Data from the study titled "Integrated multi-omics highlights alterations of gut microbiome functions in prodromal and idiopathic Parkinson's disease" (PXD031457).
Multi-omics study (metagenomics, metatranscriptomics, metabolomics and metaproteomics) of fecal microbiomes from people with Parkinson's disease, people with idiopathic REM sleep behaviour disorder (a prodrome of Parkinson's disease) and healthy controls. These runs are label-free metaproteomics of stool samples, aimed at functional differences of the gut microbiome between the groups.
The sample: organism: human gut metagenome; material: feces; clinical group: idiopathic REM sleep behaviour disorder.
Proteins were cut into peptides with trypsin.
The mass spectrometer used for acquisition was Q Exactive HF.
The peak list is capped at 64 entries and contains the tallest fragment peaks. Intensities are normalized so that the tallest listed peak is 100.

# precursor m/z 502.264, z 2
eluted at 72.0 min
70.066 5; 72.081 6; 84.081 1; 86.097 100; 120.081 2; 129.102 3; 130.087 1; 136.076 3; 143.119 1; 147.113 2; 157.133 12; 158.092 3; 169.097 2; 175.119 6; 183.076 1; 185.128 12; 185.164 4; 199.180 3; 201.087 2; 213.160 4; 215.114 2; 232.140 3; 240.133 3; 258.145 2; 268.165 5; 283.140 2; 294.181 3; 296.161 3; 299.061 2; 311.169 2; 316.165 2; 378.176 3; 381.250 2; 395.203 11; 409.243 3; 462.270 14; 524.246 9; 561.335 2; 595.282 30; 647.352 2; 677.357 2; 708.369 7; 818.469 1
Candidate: [Gln->pyro-Glu]-QAIIAEYGR - 99%
Molecular formula: C45H70N12O14; Calculated mass: 1002.5134 Da; Explained intensity: 80%; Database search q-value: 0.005
Peak labels:
imm. L/I 86.097
y5 595.282
b5-H2O 462.270
AI-CO internal 157.133
AI internal 185.128
y3 395.203
y4 524.246
y6 708.369
y1 175.119
a3 268.165
b3 296.161
b4 409.243
y3-NH3 378.176
imm. Y 136.076
y2 232.140
y1-NH3 158.092
a4 381.250
y2-NH3 215.114
AE internal 201.087
b2 183.076